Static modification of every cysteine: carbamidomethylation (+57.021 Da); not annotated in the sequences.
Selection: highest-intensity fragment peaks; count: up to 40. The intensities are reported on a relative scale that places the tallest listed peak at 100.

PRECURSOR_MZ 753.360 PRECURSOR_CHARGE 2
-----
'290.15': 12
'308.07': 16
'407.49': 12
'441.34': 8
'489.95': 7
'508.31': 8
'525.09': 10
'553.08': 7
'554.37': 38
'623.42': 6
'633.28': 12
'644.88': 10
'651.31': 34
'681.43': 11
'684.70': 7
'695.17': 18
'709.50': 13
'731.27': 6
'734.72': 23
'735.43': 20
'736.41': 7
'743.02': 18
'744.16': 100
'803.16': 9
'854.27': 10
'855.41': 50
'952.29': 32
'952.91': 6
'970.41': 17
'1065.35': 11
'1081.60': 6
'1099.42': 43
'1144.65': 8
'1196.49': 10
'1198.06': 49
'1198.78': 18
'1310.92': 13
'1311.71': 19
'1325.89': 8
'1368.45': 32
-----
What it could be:
- HGIVEDWDLMER[+6.0201], 99%
PTMs: a heavy SILAC label on R12
Calculated mass: 1504.7076 Da
Bond coverage: 9 of 11
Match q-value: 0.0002
Precursor neutral mass: 1504.705 Da
Residues the ladder does not order: W7-D8, E11-R12
Explained peaks:
b(3)-H2O: 290.15
b(3): 308.07
b(4): 407.49
y(3): 441.34
a(5): 508.31
y(4): 554.37
a(6): 623.42
b(6)-H2O: 633.28
b(6): 651.31
y(11)++: 684.70
precursor-H2O++: 744.16
y(6): 855.41
b(8): 952.29
y(7): 970.41
b(9): 1065.35
y(8)-H2O: 1081.60
y(8): 1099.42
b(10): 1196.49
y(9): 1198.78
y(10): 1311.71
y(11): 1368.45

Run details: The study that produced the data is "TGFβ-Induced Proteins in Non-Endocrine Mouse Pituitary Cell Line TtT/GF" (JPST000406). Biological source: Mus musculus. The sample: strain: TtT/GF; material: cultured cells; silac mix: vehicle (light) and TGFβ (heavy); fraction: fraction 3. Protease used: trypsin. Spectrometer: LTQ Orbitrap. Low-resolution MS/MS; allow 0.5 m/z on fragment masses.